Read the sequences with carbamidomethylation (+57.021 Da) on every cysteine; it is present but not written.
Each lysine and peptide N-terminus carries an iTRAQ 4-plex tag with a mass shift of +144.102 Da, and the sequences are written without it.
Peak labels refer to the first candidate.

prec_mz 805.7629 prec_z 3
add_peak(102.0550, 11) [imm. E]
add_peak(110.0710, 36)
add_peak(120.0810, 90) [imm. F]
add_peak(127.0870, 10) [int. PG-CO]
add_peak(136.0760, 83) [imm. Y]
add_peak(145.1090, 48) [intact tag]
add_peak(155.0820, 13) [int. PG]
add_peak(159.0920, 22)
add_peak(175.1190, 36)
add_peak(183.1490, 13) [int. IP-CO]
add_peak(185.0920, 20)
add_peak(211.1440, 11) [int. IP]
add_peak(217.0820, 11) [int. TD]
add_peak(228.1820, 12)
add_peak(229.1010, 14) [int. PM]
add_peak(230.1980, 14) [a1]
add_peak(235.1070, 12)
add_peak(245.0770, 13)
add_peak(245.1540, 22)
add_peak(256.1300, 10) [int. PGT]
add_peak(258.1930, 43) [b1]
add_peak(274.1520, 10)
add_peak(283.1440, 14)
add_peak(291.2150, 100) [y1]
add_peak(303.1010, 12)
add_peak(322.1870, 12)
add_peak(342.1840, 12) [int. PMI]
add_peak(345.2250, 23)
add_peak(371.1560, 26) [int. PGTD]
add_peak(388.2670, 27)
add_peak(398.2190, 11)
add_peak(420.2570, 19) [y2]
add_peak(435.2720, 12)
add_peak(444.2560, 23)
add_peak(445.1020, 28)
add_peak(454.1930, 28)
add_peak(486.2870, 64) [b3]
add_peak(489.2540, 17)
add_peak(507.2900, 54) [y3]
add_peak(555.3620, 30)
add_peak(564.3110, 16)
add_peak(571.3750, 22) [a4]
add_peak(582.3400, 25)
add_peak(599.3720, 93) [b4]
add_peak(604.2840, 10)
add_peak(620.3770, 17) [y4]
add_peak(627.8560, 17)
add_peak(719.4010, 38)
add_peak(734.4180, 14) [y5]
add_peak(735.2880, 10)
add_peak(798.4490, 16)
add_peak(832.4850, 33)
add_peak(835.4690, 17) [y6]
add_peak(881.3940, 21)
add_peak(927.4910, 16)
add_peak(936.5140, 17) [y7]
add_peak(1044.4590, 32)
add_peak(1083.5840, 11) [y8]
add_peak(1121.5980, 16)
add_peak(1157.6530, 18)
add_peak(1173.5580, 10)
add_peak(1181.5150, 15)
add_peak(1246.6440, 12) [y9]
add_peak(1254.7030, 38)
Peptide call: LPMIPGTDTVYFTTNISEK - 99%
Precursor error: +0.9 ppm
Explained intensity: 53%
Bonds covered: 12 of 18
Protein match: Fibrous sheath-interacting protein 2 (Fsip2, A2ARZ3)
Organism: Mus musculus
Residues whose order the peaks leave open: P2-M3, P5-V10

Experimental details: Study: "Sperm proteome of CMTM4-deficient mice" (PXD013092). Sampled organism(s): Mus musculus. Experimental condition: material: sperm; itraq mix: Cmtm4 knockout and wild type. The digestion used trypsin. Which instrument? Q Exactive.